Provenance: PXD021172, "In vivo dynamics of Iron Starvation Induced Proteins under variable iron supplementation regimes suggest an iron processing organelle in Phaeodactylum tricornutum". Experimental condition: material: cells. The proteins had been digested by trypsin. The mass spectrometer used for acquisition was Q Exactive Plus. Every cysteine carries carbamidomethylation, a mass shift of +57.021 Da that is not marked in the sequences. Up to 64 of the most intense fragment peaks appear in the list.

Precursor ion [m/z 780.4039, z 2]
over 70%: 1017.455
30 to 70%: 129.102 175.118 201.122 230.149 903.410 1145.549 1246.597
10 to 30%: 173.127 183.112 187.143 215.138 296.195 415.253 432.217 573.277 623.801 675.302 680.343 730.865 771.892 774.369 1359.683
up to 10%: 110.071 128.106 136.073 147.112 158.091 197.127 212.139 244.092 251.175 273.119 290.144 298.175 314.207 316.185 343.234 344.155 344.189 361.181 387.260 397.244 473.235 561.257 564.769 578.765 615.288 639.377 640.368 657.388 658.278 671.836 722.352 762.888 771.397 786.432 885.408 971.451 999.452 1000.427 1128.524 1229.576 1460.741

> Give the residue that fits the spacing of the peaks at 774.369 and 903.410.
The step is 129.041; glutamate (E) has residue mass 129.043 and matches it.

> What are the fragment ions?
175.118 y1 +R | 290.144 y2 +D | 361.181 y3 +A | 432.217 y4 +A | 561.257 y5 +E | 675.302 y6 +N | 774.369 y7 +V | 903.410 y8 +E | 1017.455 y9 +N | 1145.549 y10 +K | 573.277 y10^2 | 1246.597 y11 +T | 623.801 y11^2 | 1359.683 y12 +I | 680.343 y12^2 | 730.865 y13^2 +T | 201.122 b2 +VT | 314.207 b3 +I | 415.253 b4 +T | 657.388 b6 +KN | 786.432 b7 +E | 158.091 y1-17 | 273.119 y2-17 | 344.155 y3-17 | 658.278 y6-17 | 885.408 y8-18 | 999.452 y9-18 | 1000.427 y9-17 | 1128.524 y10-17 | 564.769 y10-17^2 | 1229.576 y11-17 | 615.288 y11-17^2 | 671.836 y12-17^2 | 722.352 y13-17^2 | 183.112 b2-18 | 296.195 b3-18 | 397.244 b4-18 | 639.377 b6-18 | 640.368 b6-17 | 173.127 a2 | 387.260 a4 | 771.397 parent-18^2 | 771.892 parent-17^2 | 187.143 int(TI-28) | 197.127 int(TI-18) | 212.139 int(TK-18) | 215.138 int(TI) | 230.149 int(TK) | 244.092 int(NE) | 298.175 int(TIT-18) | 316.185 int(TIT) | 343.234 int(ITK) | 344.189 int(TKN) | 473.235 int(TKNE)

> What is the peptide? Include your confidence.
VTITKNEVNEAADR
Confidence: 0.99
Alternative assignments: none

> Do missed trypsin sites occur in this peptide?
Total missed: 1 (after K5).

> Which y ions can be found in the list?
y1, y2, y3, y4, y5, y6, y7, y8, y9, y10, y11, y12 and y13.

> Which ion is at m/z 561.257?
The ion at m/z 561.257 is y5, corresponding to the last 5 residues (EAADR), charge 1+.